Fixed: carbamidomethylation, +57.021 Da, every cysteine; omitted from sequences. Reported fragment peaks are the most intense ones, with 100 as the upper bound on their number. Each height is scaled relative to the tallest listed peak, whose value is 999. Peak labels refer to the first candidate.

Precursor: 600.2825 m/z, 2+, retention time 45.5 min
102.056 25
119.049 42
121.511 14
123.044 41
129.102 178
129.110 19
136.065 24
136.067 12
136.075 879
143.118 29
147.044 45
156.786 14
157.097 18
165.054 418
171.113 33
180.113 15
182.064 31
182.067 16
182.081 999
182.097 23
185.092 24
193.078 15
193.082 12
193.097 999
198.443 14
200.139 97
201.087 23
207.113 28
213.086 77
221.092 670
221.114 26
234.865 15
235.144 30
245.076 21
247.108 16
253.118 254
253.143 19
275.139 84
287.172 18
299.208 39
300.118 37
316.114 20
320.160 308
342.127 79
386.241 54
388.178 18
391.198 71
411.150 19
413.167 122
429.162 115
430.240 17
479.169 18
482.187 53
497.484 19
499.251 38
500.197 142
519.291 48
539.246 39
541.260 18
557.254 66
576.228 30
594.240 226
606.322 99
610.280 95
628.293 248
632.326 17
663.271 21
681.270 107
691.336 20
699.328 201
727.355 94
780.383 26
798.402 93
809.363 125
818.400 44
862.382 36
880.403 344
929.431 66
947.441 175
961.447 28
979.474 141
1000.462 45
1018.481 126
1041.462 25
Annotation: 182.081 y1; 253.118 y2; 594.240 y5; 681.270 y6; 809.363 y7; 880.403 y8; 979.474 y9; 221.092 b2; 320.160 b3; 391.198 b4; 519.291 b5; 606.322 b6; 818.400 b8; 947.441 b9; 1018.481 b10; 576.228 y5-18; 929.431 b9-18; 1000.462 b10-18; 193.097 a2; 143.118 internal-VA-28; 157.097 internal-SP-28; 171.113 internal-VA; 185.092 internal-SP; 200.139 internal-AK; 201.087 internal-EA; 213.086 internal-PD; 245.076 internal-DE; 287.172 internal-AKS; 299.208 internal-VAK; 300.118 internal-SPD; 316.114 internal-DEA; 342.127 internal-PDE; 386.241 internal-VAKS; 413.167 internal-PDEA; 429.162 internal-SPDE; 102.056 E immonium; 136.075 Y immonium
Possible identities:
* GYVAKSPDEAY [99%]
Mods: none
Chemical formula: C54H78N12O19
Monoisotopic mass: 1198.5506 Da
Precursor error: -0.1 ppm
Bonds covered: 8 of 10
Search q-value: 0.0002
Protein match: Succinate--CoA ligase [ADP-forming] subunit beta, mitochondrial (SUCLA2, Q9P2R7)
Residues: 74-84
Organism: Homo sapiens
Neutral mass: 1198.550 Da

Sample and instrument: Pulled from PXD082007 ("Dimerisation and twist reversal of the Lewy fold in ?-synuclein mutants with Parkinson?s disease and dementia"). Sample origin: Homo sapiens. Conditions of this sample: material: brain; extract: sarkosyl-insoluble fraction; method: label-free LC-MS/MS, Q Exactive Plus. Protein digestion was performed with trypsin. The spectra were recorded with HCD fragmentation.